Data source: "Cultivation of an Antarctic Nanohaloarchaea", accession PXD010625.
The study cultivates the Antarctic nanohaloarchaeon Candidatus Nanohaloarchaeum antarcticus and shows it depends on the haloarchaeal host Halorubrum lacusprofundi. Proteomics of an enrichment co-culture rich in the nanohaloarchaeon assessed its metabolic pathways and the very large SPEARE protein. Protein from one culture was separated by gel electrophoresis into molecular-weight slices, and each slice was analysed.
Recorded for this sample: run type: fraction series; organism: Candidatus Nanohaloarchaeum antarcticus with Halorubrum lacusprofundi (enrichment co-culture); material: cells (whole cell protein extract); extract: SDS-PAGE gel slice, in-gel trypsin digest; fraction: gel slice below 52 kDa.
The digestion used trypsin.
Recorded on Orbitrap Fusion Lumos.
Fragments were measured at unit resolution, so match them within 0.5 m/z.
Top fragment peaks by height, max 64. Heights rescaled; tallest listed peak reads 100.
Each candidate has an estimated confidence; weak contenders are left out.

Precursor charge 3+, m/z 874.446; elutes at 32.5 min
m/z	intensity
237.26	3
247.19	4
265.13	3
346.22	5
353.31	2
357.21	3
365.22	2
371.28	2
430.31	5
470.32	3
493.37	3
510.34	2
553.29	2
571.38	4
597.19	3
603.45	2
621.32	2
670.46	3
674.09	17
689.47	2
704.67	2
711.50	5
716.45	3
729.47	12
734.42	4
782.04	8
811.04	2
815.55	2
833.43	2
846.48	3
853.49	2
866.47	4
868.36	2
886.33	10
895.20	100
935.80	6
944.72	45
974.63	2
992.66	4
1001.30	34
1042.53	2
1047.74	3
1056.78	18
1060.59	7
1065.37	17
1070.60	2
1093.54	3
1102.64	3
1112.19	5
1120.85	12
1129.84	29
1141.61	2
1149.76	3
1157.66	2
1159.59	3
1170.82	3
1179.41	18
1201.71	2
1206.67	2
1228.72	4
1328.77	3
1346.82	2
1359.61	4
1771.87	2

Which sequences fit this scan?
YTVEQLVPETDKVQFDSPDRVR [confident, 99%]

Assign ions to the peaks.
{"y15++": 895.20, "y16++": 944.72, "y17++": 1001.30, "y19++": 1129.84, "y20++": 1179.41, "y11++": 674.09, "y18++": 1065.37, "y6": 729.47, "y19-H2O++": 1120.85, "y15-H2O++ or y15-NH3++": 886.33, "y13++": 782.04, "y6-H2O": 711.50, "b3-H2O": 346.22, "y3": 430.31, "b6": 734.42, "b2": 265.13, "y9-NH3": 1102.64, "y15+++": 597.19, "b4": 493.37, "b6-H2O": 716.45, "y14++": 846.48, "a2": 237.26, "y11-H2O": 1328.77, "y15-NH3": 1771.87, "y6++": 365.22, "b5": 621.32, "y11": 1346.82, "y8-NH3": 974.63, "b7": 833.43}

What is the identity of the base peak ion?
The peak at m/z 895.20 is assigned to y15++, which represents the last 15 residues (PETDKVQFDSPDRVR), charge 2+.